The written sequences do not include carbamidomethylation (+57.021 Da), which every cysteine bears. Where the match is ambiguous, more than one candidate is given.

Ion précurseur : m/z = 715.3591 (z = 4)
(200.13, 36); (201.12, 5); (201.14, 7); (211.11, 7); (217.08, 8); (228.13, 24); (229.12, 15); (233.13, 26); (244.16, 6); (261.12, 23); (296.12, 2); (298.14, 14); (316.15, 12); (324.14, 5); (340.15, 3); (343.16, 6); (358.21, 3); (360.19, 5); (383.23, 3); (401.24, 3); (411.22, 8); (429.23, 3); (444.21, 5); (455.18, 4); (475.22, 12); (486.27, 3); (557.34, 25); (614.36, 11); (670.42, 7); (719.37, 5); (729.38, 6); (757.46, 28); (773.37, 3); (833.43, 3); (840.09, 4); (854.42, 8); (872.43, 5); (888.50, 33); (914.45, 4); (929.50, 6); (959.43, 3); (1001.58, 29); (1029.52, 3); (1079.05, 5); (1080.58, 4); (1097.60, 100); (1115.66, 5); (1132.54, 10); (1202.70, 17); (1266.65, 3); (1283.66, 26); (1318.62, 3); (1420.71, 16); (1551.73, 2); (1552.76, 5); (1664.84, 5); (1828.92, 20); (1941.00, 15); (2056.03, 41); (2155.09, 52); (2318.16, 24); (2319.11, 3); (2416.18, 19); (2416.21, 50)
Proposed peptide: NLDTPYVDLYLMHWPASLDKQNPK (0.99)
PTMs: none | Matched intensity: 54% | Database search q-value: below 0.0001 | Taxon: Sordaria macrospora | Observed mass: 2857.407 Da | Order taken from the database: N1-L2, L11-M12, P15-A16, S17-L18, P23-K24
Peak assignments: {"244.16": "y2", "358.21": "y3", "486.27": "y4", "614.36": "y5", "729.38": "y6", "929.50": "y8", "1097.60": "y10", "1283.66": "y11", "1420.71": "y12", "1664.84": "y14", "914.45": "y15++", "1941.00": "y16", "2056.03": "y17", "2155.09": "y18", "2318.16": "y19", "228.13": "b2", "343.16": "b3", "444.21": "b4", "872.43": "b22+++", "1080.58": "y10-NH3", "1266.65": "y11-NH3", "211.11": "b2-NH3", "201.12": "int SL", "217.08": "int DT", "233.13": "int PY-CO", "261.12": "int PY", "324.14": "int HW", "360.19": "int PYV", "455.18": "int MHW", "475.22": "int PYVD"}
Probably co-isolated: VESILMSLPLTAR (2+, m/z 715.41): b2 229.12, b3 316.15, b4 429.23, y5 557.34, y6 670.42, y7 757.46, y8 888.50, y9 1001.58

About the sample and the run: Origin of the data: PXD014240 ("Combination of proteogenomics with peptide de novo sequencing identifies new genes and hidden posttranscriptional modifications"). Source organism: Sordaria macrospora. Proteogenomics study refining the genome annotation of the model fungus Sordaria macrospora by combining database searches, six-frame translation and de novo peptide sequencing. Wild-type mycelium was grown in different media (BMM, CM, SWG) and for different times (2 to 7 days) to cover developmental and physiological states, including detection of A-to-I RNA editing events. Sample conditions: strain: R19027 (wild type); genotype: wild type; genome: PRJNA391581; material: mycelium; time: 7 days; medium: BMM liquid medium; method: trypsin digestion, pH 8. Digestion protease: trypsin.